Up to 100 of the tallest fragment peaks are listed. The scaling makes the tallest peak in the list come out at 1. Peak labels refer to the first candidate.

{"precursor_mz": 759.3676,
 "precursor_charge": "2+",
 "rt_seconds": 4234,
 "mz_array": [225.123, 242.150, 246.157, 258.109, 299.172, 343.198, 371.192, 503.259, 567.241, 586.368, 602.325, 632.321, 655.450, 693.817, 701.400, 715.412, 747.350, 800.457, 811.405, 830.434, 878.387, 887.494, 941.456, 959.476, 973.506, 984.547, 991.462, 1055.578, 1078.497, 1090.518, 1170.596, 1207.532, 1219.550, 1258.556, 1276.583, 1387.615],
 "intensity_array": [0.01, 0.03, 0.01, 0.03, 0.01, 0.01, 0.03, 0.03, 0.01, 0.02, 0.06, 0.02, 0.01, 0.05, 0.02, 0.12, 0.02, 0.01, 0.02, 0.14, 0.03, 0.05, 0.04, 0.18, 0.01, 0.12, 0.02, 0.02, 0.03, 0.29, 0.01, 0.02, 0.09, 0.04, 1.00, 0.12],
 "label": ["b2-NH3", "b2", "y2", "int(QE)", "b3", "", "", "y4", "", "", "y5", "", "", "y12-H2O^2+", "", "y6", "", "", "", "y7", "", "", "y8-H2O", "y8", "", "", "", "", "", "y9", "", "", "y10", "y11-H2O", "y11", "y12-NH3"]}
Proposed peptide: IQGEMEDIVQEAR 0.99
Formula: C62H104N18O24S
Precursor mass error: +1.0 ppm
Matched intensity: 82%

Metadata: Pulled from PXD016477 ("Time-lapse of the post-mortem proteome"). Sample species: Mus musculus. Proteolytic enzyme: trypsin. MS used: Q Exactive.